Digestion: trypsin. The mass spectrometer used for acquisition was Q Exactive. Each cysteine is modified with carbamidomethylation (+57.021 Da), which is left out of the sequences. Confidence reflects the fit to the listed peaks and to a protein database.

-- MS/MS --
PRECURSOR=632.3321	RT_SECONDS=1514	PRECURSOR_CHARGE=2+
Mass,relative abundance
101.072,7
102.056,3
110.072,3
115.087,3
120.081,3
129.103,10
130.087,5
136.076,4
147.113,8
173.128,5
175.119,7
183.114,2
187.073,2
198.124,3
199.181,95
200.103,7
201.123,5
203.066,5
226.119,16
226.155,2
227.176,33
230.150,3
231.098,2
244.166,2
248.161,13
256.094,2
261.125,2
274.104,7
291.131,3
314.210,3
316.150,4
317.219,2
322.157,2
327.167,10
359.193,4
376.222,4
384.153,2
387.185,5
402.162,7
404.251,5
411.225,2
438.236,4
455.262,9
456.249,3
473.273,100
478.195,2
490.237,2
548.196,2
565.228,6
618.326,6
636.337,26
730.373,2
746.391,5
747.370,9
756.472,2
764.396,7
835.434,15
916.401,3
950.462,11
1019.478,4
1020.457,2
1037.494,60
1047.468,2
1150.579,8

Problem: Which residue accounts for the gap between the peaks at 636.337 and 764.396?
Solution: The match is glutamine (Q): gap 128.059, residue mass 128.059.

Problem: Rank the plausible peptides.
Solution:
* ILSDAQYPQTK (99%)

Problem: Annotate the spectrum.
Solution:
| m/z | ion |
|---|---|
| 147.113 | y1+ |
| 248.161 | y2+ |
| 376.222 | y3+ |
| 473.273 | y4+ |
| 636.337 | y5+ |
| 764.396 | y6+ |
| 835.434 | y7+ |
| 950.462 | y8+ |
| 1037.494 | y9+ |
| 1150.579 | y10+ |
| 227.176 | b2+ |
| 314.210 | b3+ |
| 129.103 | y1-H2O+ |
| 130.087 | y1-NH3+ |
| 230.150 | y2-H2O+ |
| 359.193 | y3-NH3+ |
| 455.262 | y4-H2O+ |
| 456.249 | y4-NH3+ |
| 618.326 | y5-H2O+ |
| 746.391 | y6-H2O+ |
| 747.370 | y6-NH3+ |
| 1019.478 | y9-H2O+ |
| 1020.457 | y9-NH3+ |
| 411.225 | b4-H2O+ |
| 199.181 | a2+ |
| 173.128 | LS-CO internal |
| 183.114 | LS-H2O internal |
| 187.073 | DA internal |
| 198.124 | PQ-CO internal |
| 200.103 | AQ internal |
| 201.123 | LS internal |
| 203.066 | SD internal |
| 226.119 | PQ internal |
| 256.094 | SDA-H2O internal |
| 261.125 | YP internal |
| 274.104 | SDA internal |
| 316.150 | LSD internal |
| 327.167 | PQT internal |
| 402.162 | SDAQ internal |
| 478.195 | DAQY internal |
| 101.072 | Q immonium |
| 136.076 | Y immonium |

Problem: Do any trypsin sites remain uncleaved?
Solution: Count: 0.

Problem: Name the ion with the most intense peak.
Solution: For m/z 473.273, the assignment is y4+: the last 4 residues (PQTK), charge 1+.